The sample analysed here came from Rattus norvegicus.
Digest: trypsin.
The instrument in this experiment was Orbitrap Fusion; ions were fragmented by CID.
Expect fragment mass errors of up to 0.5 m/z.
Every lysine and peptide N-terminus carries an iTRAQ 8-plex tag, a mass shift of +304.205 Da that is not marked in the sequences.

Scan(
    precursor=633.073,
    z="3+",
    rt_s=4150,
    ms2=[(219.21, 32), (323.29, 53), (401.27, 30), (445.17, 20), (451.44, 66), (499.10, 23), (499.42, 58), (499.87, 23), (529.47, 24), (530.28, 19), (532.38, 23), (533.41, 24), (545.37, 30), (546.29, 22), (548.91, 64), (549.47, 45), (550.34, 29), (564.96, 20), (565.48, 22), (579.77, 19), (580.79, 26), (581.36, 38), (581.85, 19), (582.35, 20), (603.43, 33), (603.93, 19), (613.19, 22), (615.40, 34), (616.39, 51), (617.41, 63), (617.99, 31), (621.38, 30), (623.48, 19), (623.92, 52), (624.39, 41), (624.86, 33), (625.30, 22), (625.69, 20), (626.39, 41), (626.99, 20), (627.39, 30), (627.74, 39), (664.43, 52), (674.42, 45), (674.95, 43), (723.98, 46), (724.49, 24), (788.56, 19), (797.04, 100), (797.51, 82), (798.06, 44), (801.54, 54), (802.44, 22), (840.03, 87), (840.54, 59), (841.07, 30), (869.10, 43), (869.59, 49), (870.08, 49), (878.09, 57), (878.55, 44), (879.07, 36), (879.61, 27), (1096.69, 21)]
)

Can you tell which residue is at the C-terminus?
Lysine (K).

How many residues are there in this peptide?
Length: 8 residues.

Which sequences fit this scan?
KFLVHNVK
P(correct): 99%
Next best: n/a

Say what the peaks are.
{"401.27": "y4++", "451.44": "y1", "499.42": "b3++", "532.38": "y2-H2O", "533.41": "y2-NH3", "548.91": "b4++", "580.79": "y7++", "617.41": "b5++", "664.43": "y3", "674.42": "b6++", "723.98": "b7++", "801.54": "y4", "802.44": "y4 isotope", "1096.69": "b4"}

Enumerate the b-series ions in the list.
b3, b4, b5, b6 and b7.

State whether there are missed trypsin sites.
Yes, 1; the enzyme did not cut after K1.

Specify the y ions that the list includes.
y1, y3, y4 and y7.

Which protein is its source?
Large ribosomal subunit protein eL32 (Rpl32, P62912), residues 76 to 83; it is shared, with other genes numbering 3.